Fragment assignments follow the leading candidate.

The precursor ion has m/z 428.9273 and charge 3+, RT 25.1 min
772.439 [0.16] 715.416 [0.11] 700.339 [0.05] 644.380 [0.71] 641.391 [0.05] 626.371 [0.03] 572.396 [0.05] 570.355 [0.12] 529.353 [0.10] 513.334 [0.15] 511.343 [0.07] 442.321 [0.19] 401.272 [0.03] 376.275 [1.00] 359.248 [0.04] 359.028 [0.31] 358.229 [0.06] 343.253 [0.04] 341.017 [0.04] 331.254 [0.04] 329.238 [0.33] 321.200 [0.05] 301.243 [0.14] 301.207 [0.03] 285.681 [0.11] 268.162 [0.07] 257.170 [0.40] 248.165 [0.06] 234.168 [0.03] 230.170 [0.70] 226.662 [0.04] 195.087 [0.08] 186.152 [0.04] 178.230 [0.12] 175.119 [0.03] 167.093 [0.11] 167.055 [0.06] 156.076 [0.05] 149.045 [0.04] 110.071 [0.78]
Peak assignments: 110.071 = Imm-H, 167.093 = int GH-CO, 195.087 = int GH, 230.170 = whole tag, 257.170 = y2++, 285.681 = y3++, 301.243 = a1, 321.200 = y4++, 329.238 = b1, 359.248 = y1-NH3, 376.275 = y1, 442.321 = b2, 511.343 = b3-H2O, 513.334 = y2, 529.353 = b3, 570.355 = y3, 626.371 = b4-H2O, 641.391 = y4, 644.380 = b4, 715.416 = b5, 772.439 = b6
Peptide call: [+229.1629]-VLSDAGHK[+229.1629] (99%)
Elemental formula: C51[13C]8H99N13[15N]2O16
Precursor mass error: -0.2 ppm
Share of listed intensity explained: 82%
Bonds covered: 7 of 7
Protein's organism: Rattus norvegicus
Order not fixed by the main ion series: none

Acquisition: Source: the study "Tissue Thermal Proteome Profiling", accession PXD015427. The biological source of the sample is Rattus norvegicus. Digestion was done with trypsin. Peptides were fragmented with HCD and the spectra were recorded on Q Exactive.